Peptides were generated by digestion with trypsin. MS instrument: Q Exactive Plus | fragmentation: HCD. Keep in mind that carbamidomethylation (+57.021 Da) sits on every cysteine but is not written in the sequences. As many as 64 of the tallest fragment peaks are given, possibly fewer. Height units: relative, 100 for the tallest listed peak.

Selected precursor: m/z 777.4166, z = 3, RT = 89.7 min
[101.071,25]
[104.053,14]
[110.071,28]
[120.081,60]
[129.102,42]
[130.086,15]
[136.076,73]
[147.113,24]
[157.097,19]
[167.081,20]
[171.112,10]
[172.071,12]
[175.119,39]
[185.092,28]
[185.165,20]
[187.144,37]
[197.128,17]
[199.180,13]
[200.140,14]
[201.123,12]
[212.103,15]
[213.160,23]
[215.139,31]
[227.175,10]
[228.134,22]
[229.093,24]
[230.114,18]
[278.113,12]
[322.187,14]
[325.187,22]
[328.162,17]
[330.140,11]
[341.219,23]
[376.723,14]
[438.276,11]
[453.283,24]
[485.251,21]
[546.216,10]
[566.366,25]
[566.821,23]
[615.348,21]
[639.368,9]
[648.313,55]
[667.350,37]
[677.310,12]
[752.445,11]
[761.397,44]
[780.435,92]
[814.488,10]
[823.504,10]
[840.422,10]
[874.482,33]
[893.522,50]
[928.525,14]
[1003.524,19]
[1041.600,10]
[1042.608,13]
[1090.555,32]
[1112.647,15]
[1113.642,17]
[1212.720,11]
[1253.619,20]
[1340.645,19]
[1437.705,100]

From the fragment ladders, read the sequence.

Charge 3+ and m/z 777.4166 put the neutral mass of the precursor at 2329.228 Da.

Start at 19.018 (water plus a proton) and follow the y series from the C-terminus:
y1 175.119: +156.101 = R
y2 322.187: +147.068 = F
y3 485.251: +163.064 = Y
y4 648.313: +163.062 = Y
y5 761.397: +113.084 = L/I
y6 874.482: +113.085 = L/I
y7 1003.524: +129.042 = E
y8 1090.555: +87.031 = S
y9 1253.619: +163.064 = Y
y10 1340.645: +87.026 = S
y11 1437.705: +97.060 = P
Remainder from the last y ion to MH+: 892.53 = a gap of unknown composition

b series read N-terminus first; origin at a proton (1.007):
b2 172.071: +171.064 = a gap that fits G + N (order open)
b3 229.093: +57.022 = G
b4 328.162: +99.069 = V
b ion 667.350: +339.188 = a gap of unknown composition
b ion 780.435: +113.085 = L/I
b ion 893.522: +113.087 = L/I

Result: [171.064 Da]GV[339.188 Da]LLPSYSELLYYFR, incomplete where a mass is shown. Read L as L or I.

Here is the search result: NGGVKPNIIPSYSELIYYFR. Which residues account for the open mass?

NG weighs 171.064, for the gap of 171.064.
KPN weighs 339.191, for the gap of 339.188.
Whole peptide: calculated 2329.211 Da, measured 2329.228.

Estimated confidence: 90%
Marked peaks:
* 1437.705 = y11
* 780.435 = b8
* 136.076 = immonium Y
* 120.081 = immonium F
* 648.313 = y4
* 893.522 = b9
* 761.397 = y5
* 129.102 = internal GV-CO
* 175.119 = y1
* 667.350 = b7
* 874.482 = y6
* 1090.555 = y8
* 185.092 = internal PS
* 229.093 = b3
* 453.283 = internal KPNI
* 228.134 = internal NI
* 325.187 = internal PNI
* 485.251 = y3
* 1253.619 = y9
* 167.081 = internal PS-H2O
* 157.097 = internal GV
* 1003.524 = y7
* 1340.645 = y10
* 328.162 = b4
* 212.103 = internal PN
* 322.187 = y2
* 200.140 = internal NI-CO
* 199.180 = internal II-CO
* 172.071 = b2
* 677.310 = internal PSYSEL
* 752.445 = a8
* 227.175 = internal II
Probable second peptide in the scan: IVQVALNGLENILR/2 at m/z 776.47, with b2 213.160, b3 341.219, y8 928.525, y9 1041.600, y10 1112.647